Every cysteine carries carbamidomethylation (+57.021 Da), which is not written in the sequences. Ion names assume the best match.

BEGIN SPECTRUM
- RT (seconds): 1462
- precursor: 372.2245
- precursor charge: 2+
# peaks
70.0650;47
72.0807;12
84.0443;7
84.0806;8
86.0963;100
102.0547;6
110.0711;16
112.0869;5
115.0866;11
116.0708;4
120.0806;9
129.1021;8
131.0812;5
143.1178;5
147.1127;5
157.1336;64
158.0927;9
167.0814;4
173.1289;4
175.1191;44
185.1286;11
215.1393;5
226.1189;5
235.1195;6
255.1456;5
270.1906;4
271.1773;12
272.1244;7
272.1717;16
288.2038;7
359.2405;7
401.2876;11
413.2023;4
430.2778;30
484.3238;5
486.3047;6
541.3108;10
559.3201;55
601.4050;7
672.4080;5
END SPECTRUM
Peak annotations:
y1	175.1191
y2	288.2038
y3	359.2405
y4	430.2778
y5	559.3201
y6	672.4080
b2	185.1286
y1-NH3	158.0927
y2-H2O	270.1906
y2-NH3	271.1773
y5-H2O	541.3108
a2	157.1336
internal EAA	272.1244
imm(E-H2O)	84.0443
imm(L/I)	86.0963
imm(E)	102.0547
imm(R-NH3)	112.0869
Peptide: ALEAALR
Confidence: 99%
PTMs: none; Chemical formula: C32H58N10O10; Calculated mass: 742.4337 Da; Mass error: +1.0 ppm; Backbone bonds with an ion: 6 of 6; Residues whose order the peaks leave open: none

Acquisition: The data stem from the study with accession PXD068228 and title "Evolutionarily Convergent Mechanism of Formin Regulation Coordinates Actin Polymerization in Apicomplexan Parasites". The sample derives from Toxoplasma gondii ME49. Sample details: strain: ME49; extract: in-gel tryptic digest. The proteins had been digested by trypsin. Source instrument: Orbitrap Eclipse.